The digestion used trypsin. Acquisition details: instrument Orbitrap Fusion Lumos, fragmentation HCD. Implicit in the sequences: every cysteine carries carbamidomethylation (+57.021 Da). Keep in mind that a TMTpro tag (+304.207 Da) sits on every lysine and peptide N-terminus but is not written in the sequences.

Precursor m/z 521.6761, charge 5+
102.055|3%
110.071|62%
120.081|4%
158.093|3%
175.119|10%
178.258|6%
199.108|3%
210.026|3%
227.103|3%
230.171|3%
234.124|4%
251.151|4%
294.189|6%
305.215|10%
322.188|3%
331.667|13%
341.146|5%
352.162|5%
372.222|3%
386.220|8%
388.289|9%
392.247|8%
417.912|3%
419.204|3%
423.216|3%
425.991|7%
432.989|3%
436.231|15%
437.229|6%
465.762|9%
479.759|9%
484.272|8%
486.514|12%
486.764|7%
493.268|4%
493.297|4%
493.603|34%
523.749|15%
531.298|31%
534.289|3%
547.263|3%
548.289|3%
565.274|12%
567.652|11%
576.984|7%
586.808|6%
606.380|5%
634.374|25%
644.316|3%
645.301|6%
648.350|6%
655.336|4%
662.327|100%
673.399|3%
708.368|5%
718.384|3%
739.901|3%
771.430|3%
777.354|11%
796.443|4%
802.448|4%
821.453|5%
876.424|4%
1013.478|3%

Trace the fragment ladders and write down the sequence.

The precursor ion at m/z 521.6761 carries charge 5+, so its neutral mass is 2603.344 Da.

y ladder from the C-terminus, baseline water + proton = 19.018:
y1 175.119: +156.101 = R
y2 322.188: +147.069 = F
y3 436.231: +114.043 = N
y4 565.274: +129.043 = E
y5 662.327: +97.053 = P
y6 777.354: +115.027 = D
y7 876.424: +99.070 = V
y8 1013.478: +137.054 = H
Between the last y ion and the whole peptide (MH+): 1590.87 = a gap of unknown composition

b ions in order from the N-terminus, measured from a proton (1.007):
b1 392.247: +391.240 = S with the terminal +304.21
b3 634.374: +242.127 = possibly E + L/I
b4 771.430: +137.056 = H

The complement of y 1013.478 lies 820.45 from b 771.430: a gap of unknown composition

What the steps support is S[gap 242.127]H[gap 820.45]HVDPENFR; they leave the rest open.

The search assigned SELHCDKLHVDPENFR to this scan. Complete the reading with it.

242.127 Da is EL, whose residues add up to 242.127.
820.45 Da is C[Carbamidomethyl]DK[TMTpro]L, whose residues add up to 820.444.
Peptide mass: 2603.341 Da (calculated).

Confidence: high, 99%
Annotation:
| m/z | ion |
|---|---|
| 102.055 | immonium E |
| 110.071 | immonium H |
| 120.081 | immonium F |
| 158.093 | y1-NH3 |
| 175.119 | y1 |
| 199.108 | internal-PE-CO |
| 227.103 | internal-PE |
| 251.151 | internal-LH |
| 305.215 | tag ion |
| 322.188 | y2 |
| 331.667 | y5++ |
| 341.146 | internal-PEN |
| 352.162 | internal-HVD |
| 386.220 | b4++ |
| 392.247 | b1 |
| 419.204 | y3-NH3 |
| 436.231 | y3 |
| 493.297 | a2 |
| 493.603 | b7+++ |
| 523.749 | b6++ |
| 531.298 | b8+++ |
| 547.263 | y4-H2O |
| 565.274 | y4 |
| 576.984 | b9+++ |
| 606.380 | a3 |
| 634.374 | b3 |
| 644.316 | y5-H2O |
| 645.301 | y5-NH3 |
| 648.350 | b11+++ |
| 662.327 | y5 |
| 708.368 | internal-CDK |
| 739.901 | b7++ |
| 771.430 | b4 |
| 777.354 | y6 |
| 796.443 | b8++ |
| 821.453 | internal-CDKL |
| 876.424 | y7 |
| 1013.478 | y8 |